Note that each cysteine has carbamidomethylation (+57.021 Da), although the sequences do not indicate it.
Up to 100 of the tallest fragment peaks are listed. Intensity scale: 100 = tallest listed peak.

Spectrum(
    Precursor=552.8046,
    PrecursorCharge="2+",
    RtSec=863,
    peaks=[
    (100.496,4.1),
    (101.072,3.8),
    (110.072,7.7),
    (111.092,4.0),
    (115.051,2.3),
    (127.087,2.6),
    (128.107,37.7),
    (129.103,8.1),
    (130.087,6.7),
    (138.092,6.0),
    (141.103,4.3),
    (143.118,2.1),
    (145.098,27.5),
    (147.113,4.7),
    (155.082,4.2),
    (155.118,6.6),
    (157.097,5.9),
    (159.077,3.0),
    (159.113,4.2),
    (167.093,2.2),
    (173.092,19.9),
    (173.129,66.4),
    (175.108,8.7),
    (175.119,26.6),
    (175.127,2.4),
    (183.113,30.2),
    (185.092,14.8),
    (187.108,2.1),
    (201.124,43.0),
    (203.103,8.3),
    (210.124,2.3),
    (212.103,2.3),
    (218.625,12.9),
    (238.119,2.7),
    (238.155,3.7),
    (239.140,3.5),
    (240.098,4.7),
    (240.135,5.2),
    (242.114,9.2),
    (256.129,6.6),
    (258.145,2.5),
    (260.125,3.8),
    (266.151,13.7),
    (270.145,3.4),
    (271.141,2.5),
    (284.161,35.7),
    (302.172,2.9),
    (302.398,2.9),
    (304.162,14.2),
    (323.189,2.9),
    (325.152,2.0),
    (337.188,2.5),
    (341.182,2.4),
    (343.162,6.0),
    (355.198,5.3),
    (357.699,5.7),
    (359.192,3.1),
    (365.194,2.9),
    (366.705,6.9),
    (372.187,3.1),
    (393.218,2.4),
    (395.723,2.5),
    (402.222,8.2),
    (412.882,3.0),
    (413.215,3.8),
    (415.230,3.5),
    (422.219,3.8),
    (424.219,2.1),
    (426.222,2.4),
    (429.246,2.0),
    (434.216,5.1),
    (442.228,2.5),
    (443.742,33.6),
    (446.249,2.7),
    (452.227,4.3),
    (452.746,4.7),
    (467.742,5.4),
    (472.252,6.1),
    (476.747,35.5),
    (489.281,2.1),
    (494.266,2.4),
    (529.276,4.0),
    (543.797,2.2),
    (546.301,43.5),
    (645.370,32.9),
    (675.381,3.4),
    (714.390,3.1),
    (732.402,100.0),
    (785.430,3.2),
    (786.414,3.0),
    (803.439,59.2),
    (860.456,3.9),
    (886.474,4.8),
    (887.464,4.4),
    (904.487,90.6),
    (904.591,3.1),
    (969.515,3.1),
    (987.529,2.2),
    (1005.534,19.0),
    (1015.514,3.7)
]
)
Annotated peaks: [(175.12, "y1 +R"), (304.16, "y2 +E"), (546.30, "y3 +K[GG]"), (645.37, "y4 +V"), (323.19, "y4++"), (732.40, "y5 +S"), (366.71, "y5++"), (803.44, "y6 +A"), (402.22, "y6++"), (904.49, "y7 +T"), (452.75, "y7++"), (1005.53, "y8 +T"), (201.12, "b2 +VT"), (302.17, "b3 +T"), (529.28, "y3-NH3"), (714.39, "y5-H2O"), (357.70, "y5-H2O++"), (785.43, "y6-H2O"), (786.41, "y6-NH3"), (393.22, "y6-H2O++"), (886.47, "y7-H2O"), (887.46, "y7-NH3"), (443.74, "y7-H2O++"), (987.53, "y8-H2O"), (494.27, "y8-H2O++"), (183.11, "b2-H2O"), (284.16, "b3-H2O"), (355.20, "b4-H2O"), (442.23, "b5-H2O"), (173.13, "a2"), (543.80, "precursor-H2O++"), (145.10, "int(TA-CO)"), (155.08, "int(TA-H2O)"), (159.08, "int(AS)"), (159.11, "int(SV-CO)"), (173.09, "int(TA)"), (175.11, "int(TT-CO)"), (185.09, "int(TT-H2O)"), (187.11, "int(SV)"), (203.10, "int(TT)"), (240.14, "int(ASV-H2O)"), (242.11, "int(TAS-H2O)"), (258.15, "int(ASV)"), (260.13, "int(TAS)"), (359.19, "int(TASV)"), (372.19, "int(K[GG]E)"), (429.25, "int(SVK[GG])")]
Assignment: VTTASVK[GG]ER
Assignment confidence: secure
PTMs: a diglycine remnant of ubiquitin on K7
Precursor mass error: +1.1 ppm
Matched intensity: 73%
Bonds covered: 8 of 8
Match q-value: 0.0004

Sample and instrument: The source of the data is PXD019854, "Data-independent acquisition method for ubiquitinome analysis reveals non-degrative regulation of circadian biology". Organism of origin: Homo sapiens. Proteolysis: trypsin. How were the spectra acquired? On Q Exactive, using HCD.